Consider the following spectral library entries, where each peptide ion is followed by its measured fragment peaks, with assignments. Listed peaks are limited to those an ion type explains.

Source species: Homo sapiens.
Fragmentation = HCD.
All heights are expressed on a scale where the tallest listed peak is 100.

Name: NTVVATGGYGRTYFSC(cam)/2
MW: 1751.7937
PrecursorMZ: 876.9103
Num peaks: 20
136.076 8 immonium Y
179.049 41 y1
188.104 20 a2
198.088 33 b2-H2O
199.145 9 int(VV)
216.098 81 b2
230.113 5 int(ATG)
266.082 57 y2
287.172 26 a3
297.157 77 b3-H2O
315.167 100 b3
413.150 18 y3
414.237 38 b4
467.265 6 b5-H2O
568.309 6 b6-H2O
890.383 32 y7
1167.482 80 y10
1268.540 64 y11
1339.579 81 y12
1438.647 54 y13
Posterior probability: 0.99